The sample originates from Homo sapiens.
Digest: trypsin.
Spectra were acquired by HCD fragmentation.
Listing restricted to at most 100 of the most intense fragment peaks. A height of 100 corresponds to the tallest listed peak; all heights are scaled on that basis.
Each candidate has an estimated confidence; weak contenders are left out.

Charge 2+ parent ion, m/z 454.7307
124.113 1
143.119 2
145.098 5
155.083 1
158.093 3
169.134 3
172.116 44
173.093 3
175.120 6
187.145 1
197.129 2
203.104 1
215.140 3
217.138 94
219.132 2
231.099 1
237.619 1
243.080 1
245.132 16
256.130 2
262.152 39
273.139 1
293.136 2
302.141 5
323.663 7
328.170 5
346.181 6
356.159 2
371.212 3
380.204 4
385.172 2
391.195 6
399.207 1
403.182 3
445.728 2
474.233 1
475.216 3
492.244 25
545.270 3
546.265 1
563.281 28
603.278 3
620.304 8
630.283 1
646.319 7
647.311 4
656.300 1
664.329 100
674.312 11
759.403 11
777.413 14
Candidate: MLTATESR, 99%
Mods: none; Monoisotopic mass: 907.4433 Da; Protein: Transmembrane protein 79 (TMEM79, Q9BSE2); Location: 368-375; Species: Homo sapiens; Order not shown by the fragments: none
Fragment assignments:
internal TA-CO: 145.098
internal TA-H2O: 155.083
y1-NH3: 158.093
internal TA: 173.093
y1: 175.120
internal LT-CO: 187.145
internal LT-H2O: 197.129
internal TE-CO: 203.104
internal LT: 215.140
a2: 217.138
internal TE: 231.099
y4-H2O++: 237.619
b2: 245.132
y2: 262.152
y5-H2O++: 273.139
y6-H2O++: 323.663
b3-H2O: 328.170
b3: 346.181
y7-H2O++: 380.204
y3: 391.195
b4-H2O: 399.207
internal TATE: 403.182
p-H2O++: 445.728
y4-H2O: 474.233
y4-NH3: 475.216
y4: 492.244
y5-H2O: 545.270
y5: 563.281
y6-H2O: 646.319
b6: 647.311
y6: 664.329
y7-H2O: 759.403
y7: 777.413